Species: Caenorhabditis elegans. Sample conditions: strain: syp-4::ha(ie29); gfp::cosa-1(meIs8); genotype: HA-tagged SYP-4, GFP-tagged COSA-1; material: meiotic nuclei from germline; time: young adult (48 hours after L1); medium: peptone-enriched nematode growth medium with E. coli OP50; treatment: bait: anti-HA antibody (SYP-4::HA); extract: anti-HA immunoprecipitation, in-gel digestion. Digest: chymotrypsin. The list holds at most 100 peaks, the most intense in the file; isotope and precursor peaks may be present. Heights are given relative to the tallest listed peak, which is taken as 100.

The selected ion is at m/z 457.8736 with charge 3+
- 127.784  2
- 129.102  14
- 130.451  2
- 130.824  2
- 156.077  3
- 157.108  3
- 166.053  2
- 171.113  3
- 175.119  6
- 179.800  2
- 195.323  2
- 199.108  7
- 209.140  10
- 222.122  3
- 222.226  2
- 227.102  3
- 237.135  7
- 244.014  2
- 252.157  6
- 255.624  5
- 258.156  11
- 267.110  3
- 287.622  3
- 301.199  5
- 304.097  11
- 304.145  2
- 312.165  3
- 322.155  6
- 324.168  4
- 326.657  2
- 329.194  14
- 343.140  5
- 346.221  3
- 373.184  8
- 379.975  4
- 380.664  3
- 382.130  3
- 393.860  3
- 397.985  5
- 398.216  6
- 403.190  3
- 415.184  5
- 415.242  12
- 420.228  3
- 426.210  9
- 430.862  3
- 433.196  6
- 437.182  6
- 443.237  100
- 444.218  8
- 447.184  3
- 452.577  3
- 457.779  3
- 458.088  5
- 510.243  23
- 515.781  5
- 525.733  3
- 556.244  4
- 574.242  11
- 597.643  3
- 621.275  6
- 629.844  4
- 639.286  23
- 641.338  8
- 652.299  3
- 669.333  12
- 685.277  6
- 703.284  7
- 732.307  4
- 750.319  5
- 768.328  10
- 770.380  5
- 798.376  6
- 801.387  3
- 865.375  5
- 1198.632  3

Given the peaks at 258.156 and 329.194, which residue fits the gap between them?
Gap of 71.038 observed, consistent with residue mass 71.037 for alanine (A).

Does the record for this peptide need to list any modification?
Yes, the peptide carries oxidation on M11.

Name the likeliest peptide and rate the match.
1) RTANPEEHDRM(+15.99) (0.99)

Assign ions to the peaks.
166.053 [y(1)], 322.155 [y(2)], 437.182 [y(3)], 574.242 [y(4)], 287.622 [y(4)++], 703.284 [y(5)], 258.156 [b(2)], 329.194 [b(3)], 443.237 [b(4)], 222.122 [b(4)++], 669.333 [b(6)], 798.376 [b(7)], 525.733 [b(9)++], 304.145 [y(2)-H2O], 373.184 [y(3)-CH4SO], 510.243 [y(4)-CH4SO], 255.624 [y(4)-CH4SO++], 639.286 [y(5)-CH4SO], 685.277 [y(5)-H2O], 343.140 [y(5)-H2O++], 768.328 [y(6)-CH4SO], 865.375 [y(7)-CH4SO], 312.165 [b(3)-NH3], 426.210 [b(4)-NH3], 652.299 [b(6)-NH3], 326.657 [b(6)-NH3++], 301.199 [a(3)], 415.242 [a(4)], 641.338 [a(6)], 770.380 [a(7)], 199.108 [int PE-CO], 227.102 [int PE], 267.110 [int EH]

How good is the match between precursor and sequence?
Referenced to the computed m/z of 457.8738, the error is -0.5 ppm.